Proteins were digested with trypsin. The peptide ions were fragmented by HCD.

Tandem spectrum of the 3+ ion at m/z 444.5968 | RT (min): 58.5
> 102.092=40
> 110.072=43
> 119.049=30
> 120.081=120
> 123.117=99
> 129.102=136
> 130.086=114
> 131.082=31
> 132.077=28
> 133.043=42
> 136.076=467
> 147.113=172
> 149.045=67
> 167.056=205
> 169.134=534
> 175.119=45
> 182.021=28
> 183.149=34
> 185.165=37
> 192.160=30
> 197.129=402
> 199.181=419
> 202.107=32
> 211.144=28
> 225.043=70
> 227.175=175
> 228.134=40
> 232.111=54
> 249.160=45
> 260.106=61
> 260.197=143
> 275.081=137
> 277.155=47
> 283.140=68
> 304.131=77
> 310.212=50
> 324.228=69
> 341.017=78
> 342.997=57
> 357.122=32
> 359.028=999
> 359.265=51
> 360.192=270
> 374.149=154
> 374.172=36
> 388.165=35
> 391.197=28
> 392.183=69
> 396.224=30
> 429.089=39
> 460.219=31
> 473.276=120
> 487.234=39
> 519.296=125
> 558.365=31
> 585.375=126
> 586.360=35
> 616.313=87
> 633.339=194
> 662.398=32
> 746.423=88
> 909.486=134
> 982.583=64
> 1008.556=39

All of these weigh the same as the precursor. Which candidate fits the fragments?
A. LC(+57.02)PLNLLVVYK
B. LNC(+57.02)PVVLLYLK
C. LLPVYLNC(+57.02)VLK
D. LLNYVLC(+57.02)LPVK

C - LLPVYLNC(+57.02)VLK. Matched b and y ions by option: 1 for A, 4 for B, 11 for C and 2 for D.

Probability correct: 0.99
Peaks accounted for:
* 129.102 = y1-H2O
* 130.086 = y1-NH3
* 133.043 = imm C(cam)
* 136.076 = imm Y
* 147.113 = y1
* 199.181 = a2
* 227.175 = b2
* 260.197 = y2
* 310.212 = internal-LPV
* 324.228 = b3
* 359.265 = y3
* 360.192 = internal-PVY
* 374.149 = internal-NC(+57.02)V
* 388.165 = internal-LNC(+57.02)
* 391.197 = internal-YLN
* 473.276 = internal-LPVY
* 487.234 = internal-LNC(+57.02)V
* 519.296 = y4
* 558.365 = a5
* 586.360 = b5
* 616.313 = y5-NH3
* 633.339 = y5
* 746.423 = y6
* 909.486 = y7
* 1008.556 = y8